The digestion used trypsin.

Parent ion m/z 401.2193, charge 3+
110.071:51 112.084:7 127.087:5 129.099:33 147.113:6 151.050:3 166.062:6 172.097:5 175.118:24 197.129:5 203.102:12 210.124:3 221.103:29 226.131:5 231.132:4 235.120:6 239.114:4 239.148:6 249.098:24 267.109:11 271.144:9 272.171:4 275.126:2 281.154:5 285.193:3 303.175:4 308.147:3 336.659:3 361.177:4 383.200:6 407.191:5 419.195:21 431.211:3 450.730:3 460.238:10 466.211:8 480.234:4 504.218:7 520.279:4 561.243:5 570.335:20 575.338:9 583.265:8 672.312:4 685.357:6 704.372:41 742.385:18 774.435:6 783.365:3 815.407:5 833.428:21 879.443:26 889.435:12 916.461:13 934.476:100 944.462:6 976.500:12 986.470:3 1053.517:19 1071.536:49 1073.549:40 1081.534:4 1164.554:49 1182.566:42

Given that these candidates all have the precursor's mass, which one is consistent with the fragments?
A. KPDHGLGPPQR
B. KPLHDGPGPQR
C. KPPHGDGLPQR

C fits best. Per candidate, the matched b and y ions number 4 for A, 4 for B and 8 for C.

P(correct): 0.99
Ions assigned: 110.071 = immonium H, 1073.549 = y10, 879.443 = y8, 175.118 = y1, 570.335 = y5, 742.385 = y7, 976.500 = y9, 504.218 = int(PPHGD), 685.357 = y6, 383.200 = y3-NH3, 561.243 = int(PPHGDG), 303.175 = y2, 672.312 = b7-NH3, 480.234 = y9-NH3^2, 308.147 = b6-NH3^2, 336.659 = b7-NH3^2